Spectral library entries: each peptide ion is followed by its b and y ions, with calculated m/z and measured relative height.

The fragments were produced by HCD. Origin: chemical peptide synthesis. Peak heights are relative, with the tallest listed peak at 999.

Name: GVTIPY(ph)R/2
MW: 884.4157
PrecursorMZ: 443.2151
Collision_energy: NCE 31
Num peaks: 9
157.097 120 b2
175.119 110 y1
258.145 150 b3
314.646 20 y4^2
418.149 20 y2
515.201 999 y3
628.285 150 y4
711.311 20 b6
729.333 360 y5

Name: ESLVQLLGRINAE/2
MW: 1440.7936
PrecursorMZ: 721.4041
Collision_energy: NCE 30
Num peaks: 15
217.082 210 b2
330.166 539 b3
429.234 190 b4
498.795 50 b9^2
507.291 20 y9^2
556.825 30 y10^2
557.293 100 b5
602.326 110 y5
659.347 999 y6
670.377 110 b6
772.431 859 y7
885.515 679 y8
1013.574 929 y9
1112.642 280 y10
1225.726 50 y11

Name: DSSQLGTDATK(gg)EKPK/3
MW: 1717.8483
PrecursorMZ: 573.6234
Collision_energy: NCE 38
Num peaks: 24
147.113 120 y1
203.066 410 b2
244.166 999 y2
290.098 30 b3
372.261 280 y3
418.157 60 b4
422.748 110 y6^2
458.267 210 y7^2
501.303 230 y4
515.780 200 y8^2
531.241 40 b5
566.304 290 y9^2
588.262 20 b6
594.815 759 y10^2
651.357 450 y11^2
715.386 30 y12^2
743.441 310 y5
758.902 70 y13^2
844.489 430 y6
915.526 310 y7
1030.553 300 y8
1131.600 100 y9
1188.622 320 y10
1301.706 80 y11

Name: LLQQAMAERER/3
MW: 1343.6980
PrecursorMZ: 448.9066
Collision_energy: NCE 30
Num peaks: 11
175.119 130 y1
227.175 70 b2
304.162 20 y2
330.675 40 y5^2
396.195 60 y6^2
431.714 170 y7^2
460.263 30 y3
495.743 330 y8^2
559.772 999 y9^2
616.314 470 y10^2
862.420 30 y7

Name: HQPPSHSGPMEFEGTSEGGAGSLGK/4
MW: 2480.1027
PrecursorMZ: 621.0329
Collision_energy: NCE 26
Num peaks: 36
147.113 30 y1
204.134 90 y2
266.125 430 b2
295.169 20 y7^2
317.218 60 y3
342.664 40 b6^2
386.180 50 b7^2
404.250 50 y4
414.691 60 b8^2
431.717 60 y10^2
461.272 240 y5
482.241 30 y11^2
487.879 40 b13^3
506.886 60 b14^3
510.751 20 y12^2
528.738 110 b10^2
532.309 100 y6
540.568 70 b15^3
575.273 20 y13^2
589.330 240 y7
593.259 589 b11^2
646.352 999 y8
666.793 400 b12^2
684.321 20 b6
722.305 30 b22^3
731.314 430 b13^2
759.825 340 b14^2
775.394 310 y9
810.349 160 b15^2
828.375 30 b8
853.865 50 b16^2
862.427 300 y10
918.386 30 b17^2
963.474 80 y11
975.408 30 b19^2
1020.496 90 y12

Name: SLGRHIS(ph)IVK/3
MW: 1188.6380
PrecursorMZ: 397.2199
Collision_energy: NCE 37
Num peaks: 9
147.113 999 y1
201.123 280 b2
246.181 340 y2
258.145 90 b3
276.156 120 b5^2
332.698 90 b6^2
414.246 340 b4
551.305 549 b5
664.389 130 b6